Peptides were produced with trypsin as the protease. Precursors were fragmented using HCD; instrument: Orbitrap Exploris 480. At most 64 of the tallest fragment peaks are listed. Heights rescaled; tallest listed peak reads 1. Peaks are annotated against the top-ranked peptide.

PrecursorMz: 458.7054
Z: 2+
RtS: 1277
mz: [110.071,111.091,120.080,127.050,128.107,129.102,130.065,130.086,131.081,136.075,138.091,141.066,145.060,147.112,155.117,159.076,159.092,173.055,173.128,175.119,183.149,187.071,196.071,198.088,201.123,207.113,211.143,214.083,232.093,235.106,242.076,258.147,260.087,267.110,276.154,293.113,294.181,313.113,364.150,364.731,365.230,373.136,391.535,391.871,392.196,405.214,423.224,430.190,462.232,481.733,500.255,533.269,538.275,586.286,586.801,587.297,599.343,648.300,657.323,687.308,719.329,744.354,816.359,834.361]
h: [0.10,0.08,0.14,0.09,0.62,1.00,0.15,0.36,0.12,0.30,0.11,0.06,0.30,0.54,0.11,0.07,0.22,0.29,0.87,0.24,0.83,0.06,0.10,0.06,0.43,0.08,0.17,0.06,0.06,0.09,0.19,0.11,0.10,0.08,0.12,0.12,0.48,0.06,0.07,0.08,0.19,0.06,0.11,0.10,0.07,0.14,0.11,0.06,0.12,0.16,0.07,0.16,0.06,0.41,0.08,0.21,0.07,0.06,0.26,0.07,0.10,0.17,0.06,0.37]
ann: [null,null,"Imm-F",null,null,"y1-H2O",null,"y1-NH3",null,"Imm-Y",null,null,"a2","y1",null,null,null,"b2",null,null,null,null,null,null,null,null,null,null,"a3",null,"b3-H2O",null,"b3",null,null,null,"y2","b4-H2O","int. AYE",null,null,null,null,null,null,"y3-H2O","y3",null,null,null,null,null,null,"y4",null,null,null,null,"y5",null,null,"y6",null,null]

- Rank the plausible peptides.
  DGSAYEFK - 99%

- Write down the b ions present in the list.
  b2 and b3.

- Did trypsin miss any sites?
  Zero missed sites.

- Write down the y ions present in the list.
  y1, y2, y3, y4, y5 and y6.